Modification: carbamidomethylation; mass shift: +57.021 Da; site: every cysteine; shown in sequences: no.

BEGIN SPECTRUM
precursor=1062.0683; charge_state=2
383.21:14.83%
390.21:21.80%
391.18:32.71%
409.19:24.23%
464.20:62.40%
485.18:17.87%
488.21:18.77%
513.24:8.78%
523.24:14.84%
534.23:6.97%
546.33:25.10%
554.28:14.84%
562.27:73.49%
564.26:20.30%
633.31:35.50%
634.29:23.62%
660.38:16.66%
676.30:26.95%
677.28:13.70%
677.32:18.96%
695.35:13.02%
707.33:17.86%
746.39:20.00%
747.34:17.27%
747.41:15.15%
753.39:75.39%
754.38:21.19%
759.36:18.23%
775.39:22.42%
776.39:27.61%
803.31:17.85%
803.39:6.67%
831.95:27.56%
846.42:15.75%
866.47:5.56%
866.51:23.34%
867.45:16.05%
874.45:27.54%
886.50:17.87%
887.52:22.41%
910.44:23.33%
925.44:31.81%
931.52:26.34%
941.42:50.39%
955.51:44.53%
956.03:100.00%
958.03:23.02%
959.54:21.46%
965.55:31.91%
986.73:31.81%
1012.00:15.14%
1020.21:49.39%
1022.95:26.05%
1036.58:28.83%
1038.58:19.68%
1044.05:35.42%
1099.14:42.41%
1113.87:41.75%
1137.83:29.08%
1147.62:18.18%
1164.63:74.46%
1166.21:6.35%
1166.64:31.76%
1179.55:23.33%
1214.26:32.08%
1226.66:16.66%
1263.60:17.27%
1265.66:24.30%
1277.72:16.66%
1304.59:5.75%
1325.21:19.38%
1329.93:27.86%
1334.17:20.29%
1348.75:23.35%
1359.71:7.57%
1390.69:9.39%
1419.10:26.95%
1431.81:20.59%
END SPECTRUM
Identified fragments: 390.21 [y4] | 753.39 [y7] | 866.47 [y8] | 965.55 [y9] | 1036.58 [y10] | 1164.63 [y11] | 1277.72 [y12] | 1348.75 [y13] | 955.51 [y18^2+] | 513.24 [b5] | 676.30 [b6] | 775.39 [b7] | 846.42 [b8] | 1147.62 [y11-17] | 562.27 [int(PAMYV)] | 633.31 [int(PAMYVA)]
Peptide call: NVPAMYVAIQAVLSLYASGR
Confidence: 99%
Could also be: none in contention
Modified residues: none
Chemical formula: C96H155N25O27S
Bonds covered: 11 of 19
Peptide ends: one end was not made by the enzyme

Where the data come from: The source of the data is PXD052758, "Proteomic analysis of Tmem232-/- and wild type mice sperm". Source organism: Mus musculus. The sample: material: sperm from caudal epididymis; time: 8 weeks old; multiplexed genotypes: Tmem232 knockout and wild type. Digestion of the proteins employed trypsin. Acquired on timsTOF Pro. Where isotope peaks gave a fragment's charge, it was converted to its singly charged m/z.